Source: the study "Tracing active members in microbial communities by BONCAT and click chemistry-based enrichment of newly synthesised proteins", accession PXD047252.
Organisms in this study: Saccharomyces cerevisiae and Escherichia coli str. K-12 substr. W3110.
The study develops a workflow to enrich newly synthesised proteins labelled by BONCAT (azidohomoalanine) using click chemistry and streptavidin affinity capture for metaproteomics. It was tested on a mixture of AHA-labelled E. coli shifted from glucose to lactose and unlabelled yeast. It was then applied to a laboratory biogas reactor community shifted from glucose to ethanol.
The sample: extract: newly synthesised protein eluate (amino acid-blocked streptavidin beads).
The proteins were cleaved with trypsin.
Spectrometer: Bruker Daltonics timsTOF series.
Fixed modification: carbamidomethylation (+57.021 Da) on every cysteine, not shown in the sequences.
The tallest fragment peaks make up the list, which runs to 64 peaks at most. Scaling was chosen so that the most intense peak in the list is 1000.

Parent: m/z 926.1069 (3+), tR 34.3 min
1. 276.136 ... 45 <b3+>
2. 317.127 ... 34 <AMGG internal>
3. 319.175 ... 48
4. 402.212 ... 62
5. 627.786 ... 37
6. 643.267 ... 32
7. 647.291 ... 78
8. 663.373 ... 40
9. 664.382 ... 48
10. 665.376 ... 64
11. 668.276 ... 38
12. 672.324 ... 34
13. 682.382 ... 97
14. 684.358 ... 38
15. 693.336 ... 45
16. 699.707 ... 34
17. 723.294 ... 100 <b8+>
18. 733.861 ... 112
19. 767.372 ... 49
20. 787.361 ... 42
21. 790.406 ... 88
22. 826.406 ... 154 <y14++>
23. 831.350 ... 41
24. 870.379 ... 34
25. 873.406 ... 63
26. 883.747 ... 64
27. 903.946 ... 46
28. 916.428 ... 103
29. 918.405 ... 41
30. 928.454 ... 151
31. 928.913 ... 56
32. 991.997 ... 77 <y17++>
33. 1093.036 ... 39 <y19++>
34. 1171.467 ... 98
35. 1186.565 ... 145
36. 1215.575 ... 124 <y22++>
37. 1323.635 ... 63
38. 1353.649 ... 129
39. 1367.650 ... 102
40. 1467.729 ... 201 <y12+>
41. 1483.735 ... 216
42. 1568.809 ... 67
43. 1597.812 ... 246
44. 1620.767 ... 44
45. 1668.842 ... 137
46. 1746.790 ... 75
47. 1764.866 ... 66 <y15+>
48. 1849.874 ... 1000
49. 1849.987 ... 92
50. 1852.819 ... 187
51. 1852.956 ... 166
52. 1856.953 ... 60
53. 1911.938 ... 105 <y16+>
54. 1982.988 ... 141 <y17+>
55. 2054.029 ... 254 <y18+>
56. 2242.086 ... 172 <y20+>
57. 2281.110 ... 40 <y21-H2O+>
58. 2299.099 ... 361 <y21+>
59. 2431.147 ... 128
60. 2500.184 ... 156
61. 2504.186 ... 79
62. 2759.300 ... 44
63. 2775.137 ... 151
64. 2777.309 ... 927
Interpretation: GAFAMGGMAAFIPSKDEEHNNQVLNK
Probability correct: 90%
Theoretical neutral mass: 2775.3109 Da
Mass error: -4.3 ppm
Share of listed intensity explained: 24%
Bond coverage: 11 of 25
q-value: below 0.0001
From protein: Malate synthase A (aceB, P08997)
Location: 323-348
Residues whose order the peaks leave open: G1-F3, P13-S14, K15-K26